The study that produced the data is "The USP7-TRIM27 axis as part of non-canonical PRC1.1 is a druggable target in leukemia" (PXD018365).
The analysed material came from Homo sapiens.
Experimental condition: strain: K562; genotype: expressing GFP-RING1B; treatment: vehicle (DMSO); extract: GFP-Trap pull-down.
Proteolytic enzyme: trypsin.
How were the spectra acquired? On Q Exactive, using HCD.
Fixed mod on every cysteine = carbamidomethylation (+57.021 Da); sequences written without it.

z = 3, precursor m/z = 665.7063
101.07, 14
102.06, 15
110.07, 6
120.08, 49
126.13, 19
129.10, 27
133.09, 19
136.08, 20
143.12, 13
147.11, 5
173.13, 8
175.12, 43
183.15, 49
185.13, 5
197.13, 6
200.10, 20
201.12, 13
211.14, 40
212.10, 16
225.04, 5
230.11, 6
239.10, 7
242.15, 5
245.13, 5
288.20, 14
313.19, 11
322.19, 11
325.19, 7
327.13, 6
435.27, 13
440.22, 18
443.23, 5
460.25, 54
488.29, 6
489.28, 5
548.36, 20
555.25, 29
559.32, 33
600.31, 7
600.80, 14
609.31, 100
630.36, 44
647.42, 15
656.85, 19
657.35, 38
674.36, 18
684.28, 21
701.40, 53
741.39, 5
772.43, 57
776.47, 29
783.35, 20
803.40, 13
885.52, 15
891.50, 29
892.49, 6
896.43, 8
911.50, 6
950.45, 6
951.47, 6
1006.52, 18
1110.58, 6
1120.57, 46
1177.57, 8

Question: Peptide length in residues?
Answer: The peptide has 21 residues.

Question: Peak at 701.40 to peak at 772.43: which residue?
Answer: The interval measures 71.03 and matches alanine (A), residue mass 71.04.

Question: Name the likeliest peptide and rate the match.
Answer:
* GTAQAQALGLAQLAAAVPTSR (99%)

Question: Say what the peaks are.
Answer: 101.07 imm. Q; 175.12 y1; 212.10 b3-H2O; 230.11 b3; 242.15 ALG internal; 313.19 QAL internal; 443.23 y4-NH3; 460.25 y4; 559.32 y5; 630.36 y6; 701.40 y7; 741.39 b8; 772.43 y8; 885.52 y9; 911.50 b10

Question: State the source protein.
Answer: Polyhomeotic-like protein 1 (PHC1, P78364), residues 536 to 556.

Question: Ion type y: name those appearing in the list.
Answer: y1, y4, y5, y6, y7, y8 and y9.

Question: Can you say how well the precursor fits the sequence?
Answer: By calculation the m/z is 665.7042, which means an error of +3.1 ppm.

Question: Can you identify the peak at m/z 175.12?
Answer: m/z 175.12: y1, the last residue (R), charge 1+.